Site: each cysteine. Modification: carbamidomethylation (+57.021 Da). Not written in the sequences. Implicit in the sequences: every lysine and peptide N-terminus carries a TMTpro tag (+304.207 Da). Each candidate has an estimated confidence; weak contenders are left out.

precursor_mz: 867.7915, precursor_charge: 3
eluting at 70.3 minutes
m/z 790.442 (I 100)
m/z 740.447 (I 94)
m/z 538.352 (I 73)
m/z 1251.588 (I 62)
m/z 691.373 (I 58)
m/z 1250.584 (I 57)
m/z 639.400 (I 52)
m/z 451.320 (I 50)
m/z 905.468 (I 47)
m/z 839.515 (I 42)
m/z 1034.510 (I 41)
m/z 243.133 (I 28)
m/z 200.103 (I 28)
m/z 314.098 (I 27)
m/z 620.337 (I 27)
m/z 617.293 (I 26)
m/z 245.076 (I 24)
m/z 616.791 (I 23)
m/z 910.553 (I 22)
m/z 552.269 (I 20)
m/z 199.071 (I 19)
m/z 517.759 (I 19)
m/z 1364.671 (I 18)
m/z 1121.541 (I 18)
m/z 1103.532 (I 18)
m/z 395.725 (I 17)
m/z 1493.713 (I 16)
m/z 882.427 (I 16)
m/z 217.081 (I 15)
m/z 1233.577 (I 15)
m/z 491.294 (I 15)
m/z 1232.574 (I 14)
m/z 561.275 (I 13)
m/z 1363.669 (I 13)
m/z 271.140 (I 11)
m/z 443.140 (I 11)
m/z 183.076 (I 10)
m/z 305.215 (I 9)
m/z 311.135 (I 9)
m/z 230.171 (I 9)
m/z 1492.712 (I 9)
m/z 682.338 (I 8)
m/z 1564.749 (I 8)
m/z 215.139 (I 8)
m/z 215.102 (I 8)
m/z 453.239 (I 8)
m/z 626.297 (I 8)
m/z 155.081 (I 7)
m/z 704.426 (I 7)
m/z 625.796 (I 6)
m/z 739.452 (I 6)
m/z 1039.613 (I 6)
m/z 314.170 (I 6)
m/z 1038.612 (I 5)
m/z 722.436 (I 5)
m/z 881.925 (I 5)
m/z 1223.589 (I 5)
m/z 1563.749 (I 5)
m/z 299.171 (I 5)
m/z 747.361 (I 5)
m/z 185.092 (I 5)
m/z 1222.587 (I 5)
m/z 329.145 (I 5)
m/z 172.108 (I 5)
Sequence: WEAVDESELEAQAVTTSK, probability 99%
Elemental formula: C101[13C]14H183N23[15N]4O40; Calculated mass: 2600.3467 Da; Error: +2.3 ppm; Backbone bonds with an ion: 17 of 17; From protein: U2 snRNP-associated SURP motif-containing protein (U2SURP, O15042); Residues: 761-778; Protein's organism: Homo sapiens; Order not shown by the fragments: none
Fragment assignments: 172.108 -> internal-AQ-CO, 199.071 -> internal-ES-H2O, 200.103 -> internal-AQ, 215.102 -> internal-VD, 215.139 -> internal-EL-CO, 217.081 -> internal-ES, 243.133 -> internal-EL, 245.076 -> internal-DE, 271.140 -> internal-AQA, 299.171 -> internal-QAV, 305.215 -> tag ion, 311.135 -> internal-EAQ-H2O, 314.170 -> internal-LEA, 329.145 -> internal-EAQ, 451.320 -> y1, 491.294 -> b1, 538.352 -> y2, 620.337 -> b2, 639.400 -> y3, 691.373 -> b3, 722.436 -> y4-H2O, 740.447 -> y4, 790.442 -> b4, 839.515 -> y5, 905.468 -> b5, 910.553 -> y6, 1034.510 -> b6, 1038.612 -> y7, 1039.613 -> y7 13C, 1103.532 -> b7-H2O, 1121.541 -> b7, 1222.587 -> a8, 1223.589 -> a8 13C, 1232.574 -> b8-H2O, 1233.577 -> b8-H2O 13C, 1250.584 -> b8, 1251.588 -> b8 13C, 1363.669 -> b9, 1364.671 -> b9 13C, 1492.712 -> b10, 1563.749 -> b11, 1564.749 -> b11 13C

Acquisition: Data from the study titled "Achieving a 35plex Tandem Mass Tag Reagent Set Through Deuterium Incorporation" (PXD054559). The analysed material came from Homo sapiens. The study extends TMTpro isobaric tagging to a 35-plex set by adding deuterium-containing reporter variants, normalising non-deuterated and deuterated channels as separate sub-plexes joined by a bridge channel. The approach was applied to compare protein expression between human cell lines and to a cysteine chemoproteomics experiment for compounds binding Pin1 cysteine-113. Sample conditions: material: cells. The proteins were cleaved with trypsin. Fragmentation mode: HCD.